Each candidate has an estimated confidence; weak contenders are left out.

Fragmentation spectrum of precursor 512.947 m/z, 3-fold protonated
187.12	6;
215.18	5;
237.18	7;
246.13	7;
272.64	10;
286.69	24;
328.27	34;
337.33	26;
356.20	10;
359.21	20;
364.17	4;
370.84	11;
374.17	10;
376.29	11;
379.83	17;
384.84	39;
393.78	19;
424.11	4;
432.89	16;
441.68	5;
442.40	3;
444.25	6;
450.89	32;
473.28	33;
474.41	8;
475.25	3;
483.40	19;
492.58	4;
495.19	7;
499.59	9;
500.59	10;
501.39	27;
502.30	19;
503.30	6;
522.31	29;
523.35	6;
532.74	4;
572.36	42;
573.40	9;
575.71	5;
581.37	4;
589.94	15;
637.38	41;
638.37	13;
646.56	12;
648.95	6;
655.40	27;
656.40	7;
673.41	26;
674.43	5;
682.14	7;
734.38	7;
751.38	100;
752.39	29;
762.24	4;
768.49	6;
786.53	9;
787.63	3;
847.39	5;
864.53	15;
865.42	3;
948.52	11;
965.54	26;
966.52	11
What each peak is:
mz,ion
246.13,y2
359.21,y3
522.31,y4
637.38,y5
751.38,y6
376.29,y6++
864.53,y7
432.89,y7++
965.54,y8
483.40,y8++
532.74,y9++
237.18,b2
374.17,b3
473.28,b4
572.36,b5
286.69,b5++
673.41,b6
337.33,b6++
786.53,b7
450.89,b8++
589.94,b10++
646.56,b11++
682.14,b12++
734.38,y6-NH3
948.52,y8-NH3
356.20,b3-H2O
655.40,b6-H2O
328.27,b6-H2O++
768.49,b7-H2O
384.84,b7-H2O++
393.78,b7++ or b10+++
474.41,b4 iso1
523.35,y4 iso1
573.40,b5 iso1
638.37,y5 iso1
656.40,b6-H2O iso1
674.43,b6 iso1
752.39,y6 iso1
787.63,b7 iso1
865.42,y7 iso1
966.52,y8 iso1
Putative IDs:
1) HVHVVTINDYLAR (0.99)
Modifications: none
Elemental formula: C69H109N21O19
Calculated mass: 1535.8209 Da
Share of listed intensity explained: 81%
Backbone bonds with an ion: 11 of 12
From protein: Protein translocase subunit SecA 2 (secA2, P9WGP3)
Location: 162-174
Protein's organism: Mycobacterium tuberculosis
Residues whose order the peaks leave open: H1-V2

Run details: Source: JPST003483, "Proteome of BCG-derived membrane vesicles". Derived from Mycobacterium tuberculosis variant bovis BCG. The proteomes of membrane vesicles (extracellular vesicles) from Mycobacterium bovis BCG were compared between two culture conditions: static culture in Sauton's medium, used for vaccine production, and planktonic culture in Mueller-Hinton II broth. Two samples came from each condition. Peptides were generated by digestion with trypsin. Mass spectrometer used: LTQ Orbitrap Velos Pro. MS2 resolution: low (0.5 m/z tolerance).